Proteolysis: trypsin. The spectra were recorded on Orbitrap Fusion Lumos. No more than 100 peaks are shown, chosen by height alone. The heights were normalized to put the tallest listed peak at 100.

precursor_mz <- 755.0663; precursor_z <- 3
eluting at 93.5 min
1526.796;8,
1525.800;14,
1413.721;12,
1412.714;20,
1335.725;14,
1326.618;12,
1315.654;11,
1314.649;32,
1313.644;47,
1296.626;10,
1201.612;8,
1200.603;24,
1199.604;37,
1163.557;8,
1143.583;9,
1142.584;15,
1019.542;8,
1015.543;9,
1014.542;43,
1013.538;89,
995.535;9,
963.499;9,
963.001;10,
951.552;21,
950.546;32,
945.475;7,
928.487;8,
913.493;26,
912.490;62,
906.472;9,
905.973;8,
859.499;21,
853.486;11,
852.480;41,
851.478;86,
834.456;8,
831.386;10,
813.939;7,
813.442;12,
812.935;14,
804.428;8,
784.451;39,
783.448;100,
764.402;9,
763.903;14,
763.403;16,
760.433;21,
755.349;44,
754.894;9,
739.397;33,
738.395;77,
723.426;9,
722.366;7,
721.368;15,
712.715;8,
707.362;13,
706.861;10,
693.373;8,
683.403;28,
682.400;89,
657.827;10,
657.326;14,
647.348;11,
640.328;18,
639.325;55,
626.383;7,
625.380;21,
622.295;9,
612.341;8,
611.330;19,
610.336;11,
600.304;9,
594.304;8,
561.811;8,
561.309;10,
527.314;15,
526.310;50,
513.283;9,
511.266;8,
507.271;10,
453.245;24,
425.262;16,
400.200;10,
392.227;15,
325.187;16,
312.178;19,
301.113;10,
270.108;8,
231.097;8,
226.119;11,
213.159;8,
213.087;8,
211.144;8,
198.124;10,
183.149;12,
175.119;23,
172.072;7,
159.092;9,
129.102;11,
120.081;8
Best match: [Carbamidomethyl]-APLNWVLVNGETETGVTLHR, probability 50%
Precursor neutral mass: 2262.177 Da
Ions assigned: 783.45 = y7 | 682.40 = y6 | 1013.54 = y9 | 851.48 = b7 | 738.40 = b6 | 912.49 = y8 | 639.33 = b5 | 526.31 = y4 | 1313.64 = y12 | 1014.54 = y9 isotope | 852.48 = b7 isotope | 784.45 = y7 isotope | 1199.60 = y11 | 739.40 = b6 isotope | 950.55 = b8 | 1314.65 = y12 isotope | 683.40 = y6 isotope | 913.49 = y8 isotope | 1200.60 = y11 isotope | 453.25 = b4 | 175.12 = y1 | 625.38 = y5 | 951.55 = b8 isotope | 1412.71 = y13 | 611.33 = a5 | 312.18 = y2 | 640.33 = b5 isotope | 325.19 = int. PLN | 425.26 = y3 | 763.40 = y14 2+ | 721.37 = b6-NH3 | 392.23 = y7 2+ | 527.31 = y4 isotope | 1142.58 = y10 | 657.33 = y12 2+ | 763.90 = y14 2+ isotope | 812.94 = y15 2+ | 1525.80 = y14 | 707.36 = y13 2+ isotope | 813.44 = y15 2+ isotope | 1413.72 = y13 isotope | 183.15 = int. PL-CO | 226.12 = b2 | 1315.65 = y12 2nd isotope | 853.49 = b7 2nd isotope | 610.34 = int. PLNWV | 706.86 = y13 2+ | 1296.63 = y12-NH3 | 301.11 = int. NGE | 963.00 = y17 2+ | 400.20 = int. NWV | 657.83 = y12 2+ isotope | 198.12 = a2 | 507.27 = y9 2+ | 513.28 = int. LNWV | 600.30 = y11 2+ | 963.50 = y17 2+ isotope | 1015.54 = y9 2nd isotope | 764.40 = y14 2+ 2nd isotope | 622.30 = b5-NH3 | 906.47 = y16 2+ isotope | 1143.58 = y10 isotope | 159.09 = imm W | 995.54 = y9-H2O | 804.43 = y15-NH3 2+ | 834.46 = b7-NH3 | 231.10 = int. ET | 211.14 = int. PL | 1526.80 = y14 isotope | 213.16 = int. VL | 511.27 = int. PLNW | 1019.54 = y18 2+ | 1201.61 = y11 2nd isotope | 213.09 = int. ET-H2O | 905.97 = y16 2+ | 172.07 = int. NG | 626.38 = y5 isotope | 813.94 = y15 2+ 2nd isotope | 722.37 = b6-NH3 isotope